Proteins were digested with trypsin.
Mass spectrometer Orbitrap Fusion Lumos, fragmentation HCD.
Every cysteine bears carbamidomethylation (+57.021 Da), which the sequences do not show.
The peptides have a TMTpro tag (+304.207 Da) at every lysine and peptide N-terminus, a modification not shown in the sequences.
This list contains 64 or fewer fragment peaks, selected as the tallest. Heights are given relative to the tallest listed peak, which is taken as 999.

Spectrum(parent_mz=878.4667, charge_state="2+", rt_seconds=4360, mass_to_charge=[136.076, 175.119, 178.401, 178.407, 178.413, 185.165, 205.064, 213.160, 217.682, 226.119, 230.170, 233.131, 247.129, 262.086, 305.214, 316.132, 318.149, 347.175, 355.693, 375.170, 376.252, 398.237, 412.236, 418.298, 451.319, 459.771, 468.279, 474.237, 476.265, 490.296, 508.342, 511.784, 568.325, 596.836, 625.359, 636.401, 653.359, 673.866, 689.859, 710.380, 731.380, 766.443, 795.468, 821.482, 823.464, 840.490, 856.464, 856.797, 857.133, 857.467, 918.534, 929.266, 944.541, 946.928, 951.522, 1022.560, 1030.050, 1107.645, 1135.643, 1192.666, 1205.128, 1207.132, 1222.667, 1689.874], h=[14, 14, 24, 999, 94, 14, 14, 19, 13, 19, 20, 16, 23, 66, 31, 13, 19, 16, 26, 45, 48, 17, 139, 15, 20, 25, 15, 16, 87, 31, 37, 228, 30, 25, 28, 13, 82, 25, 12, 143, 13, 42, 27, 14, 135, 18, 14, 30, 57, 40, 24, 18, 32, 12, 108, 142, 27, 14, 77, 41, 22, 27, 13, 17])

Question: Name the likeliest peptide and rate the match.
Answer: AGGYGIQALGGM[Oxidation]LVE
ID confidence: 0.99

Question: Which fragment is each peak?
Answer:
y2 247.129
b1 376.252
b3 490.296
b4 653.359
b5 710.380
b6 823.464
b7 951.522
b8 1022.560
b9 1135.643
b10 1192.666
a4 625.359
a6 795.468
a9 1107.645
int GGM[Oxidation] 262.086
int GM[Oxidation]L 318.149
int LGGM[Oxidation] 375.170
imm(Y) 136.076
intact tag 305.214

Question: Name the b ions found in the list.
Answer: b1, b3, b4, b5, b6, b7, b8, b9 and b10.